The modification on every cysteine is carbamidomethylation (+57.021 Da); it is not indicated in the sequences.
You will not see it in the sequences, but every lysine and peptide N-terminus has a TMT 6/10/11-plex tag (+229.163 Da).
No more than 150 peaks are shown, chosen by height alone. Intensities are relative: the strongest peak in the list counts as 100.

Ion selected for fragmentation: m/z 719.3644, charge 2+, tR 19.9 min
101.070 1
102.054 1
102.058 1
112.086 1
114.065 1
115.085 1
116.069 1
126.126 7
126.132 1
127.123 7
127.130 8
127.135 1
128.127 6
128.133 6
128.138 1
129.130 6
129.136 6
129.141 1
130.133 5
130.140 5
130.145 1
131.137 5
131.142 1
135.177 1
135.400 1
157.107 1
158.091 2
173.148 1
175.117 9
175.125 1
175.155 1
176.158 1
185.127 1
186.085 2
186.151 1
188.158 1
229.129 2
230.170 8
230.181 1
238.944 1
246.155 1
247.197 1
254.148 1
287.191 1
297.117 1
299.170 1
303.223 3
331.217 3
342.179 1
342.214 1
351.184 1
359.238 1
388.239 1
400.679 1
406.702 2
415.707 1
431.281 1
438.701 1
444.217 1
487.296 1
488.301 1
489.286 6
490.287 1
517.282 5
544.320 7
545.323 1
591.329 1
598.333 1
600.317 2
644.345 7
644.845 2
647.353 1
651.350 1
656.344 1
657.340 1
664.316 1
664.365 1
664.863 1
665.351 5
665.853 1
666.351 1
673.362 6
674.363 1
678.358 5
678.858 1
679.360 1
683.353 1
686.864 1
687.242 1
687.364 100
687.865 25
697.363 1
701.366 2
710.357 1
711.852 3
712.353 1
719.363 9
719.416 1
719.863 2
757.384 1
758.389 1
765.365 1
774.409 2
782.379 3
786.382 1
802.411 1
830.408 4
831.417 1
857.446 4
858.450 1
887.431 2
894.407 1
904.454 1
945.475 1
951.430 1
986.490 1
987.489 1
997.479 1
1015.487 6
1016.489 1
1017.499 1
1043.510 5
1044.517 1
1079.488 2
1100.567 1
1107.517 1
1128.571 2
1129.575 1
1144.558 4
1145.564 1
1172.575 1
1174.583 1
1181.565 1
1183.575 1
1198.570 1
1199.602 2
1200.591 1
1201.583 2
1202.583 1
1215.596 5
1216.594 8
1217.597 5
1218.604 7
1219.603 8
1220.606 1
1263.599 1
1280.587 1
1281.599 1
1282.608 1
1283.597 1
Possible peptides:
* TGEM[Oxidation]TEGQIAR 99%
PTMs: oxidation on M4; Theoretical neutral mass: 1436.7132 Da; Precursor mass error: +0.7 ppm; Matched intensity: 73%; Backbone bonds with an ion: 10 of 10; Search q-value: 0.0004
Fragment assignments: 175.117 = y1+ +R; 246.155 = y2+ +A; 359.238 = y3+ +I; 487.296 = y4+ +Q; 544.320 = y5+ +G; 673.362 = y6+ +E; 774.409 = y7+ +T; 1107.517 = y10+ +GEM[Oxidation]; 331.217 = b1+ +T; 388.239 = b2+ +G; 517.282 = b3+ +E; 664.316 = b4+ +M[Oxidation]; 765.365 = b5+ +T; 894.407 = b6+ +E; 951.430 = b7+ +G; 1079.488 = b8+ +Q; 1263.599 = b10+ +IA; 157.107 = y1-H2O+; 158.091 = y1-NH3+; 229.129 = y2-NH3+; 342.214 = y3-NH3+; 757.384 = y7-NH3+; 857.446 = y8-CH4SO+; 986.490 = y9-CH4SO+; 1043.510 = y10-CH4SO+; 600.317 = b4-CH4SO+; 701.366 = b5-CH4SO+; 830.408 = b6-CH4SO+; 887.431 = b7-CH4SO+; 1015.487 = b8-CH4SO+; 1128.571 = b9-CH4SO+; 1199.602 = b10-CH4SO+; 303.223 = a1+; 489.286 = a3+; 687.364 = parent-CH4SO++; 710.357 = parent-H2O++; 719.363 = parent++; 299.170 = int GQI; 101.070 = immonium Q; 102.054 = immonium E; 112.086 = immonium R-NH3; 230.170 = tag ion; 126.126 = tag reporter; 126.132 = tag reporter; 127.123 = tag reporter; 127.130 = tag reporter; 127.135 = tag reporter; 128.127 = tag reporter; 128.133 = tag reporter; 128.138 = tag reporter; 129.130 = tag reporter; 129.136 = tag reporter; 129.141 = tag reporter; 130.133 = tag reporter; 130.140 = tag reporter; 130.145 = tag reporter; 131.137 = tag reporter; 131.142 = tag reporter; 490.287 = a3+ iso1; 545.323 = y5+ iso1; 674.363 = y6+ iso1; 687.865 = parent-CH4SO++ iso1; 719.863 = parent++ iso1; 758.389 = y7-NH3+ iso1; 831.417 = b6-CH4SO+ iso1; 858.450 = y8-CH4SO+ iso1; 1016.489 = b8-CH4SO+ iso1; 1017.499 = b8-CH4SO+ iso2; 1044.517 = y10-CH4SO+ iso1; 1129.575 = b9-CH4SO+ iso1

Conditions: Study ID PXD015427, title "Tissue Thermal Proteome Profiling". Sample organism: Rattus norvegicus. Cleaved with trypsin. Instrument: Q Exactive; fragmentation: HCD.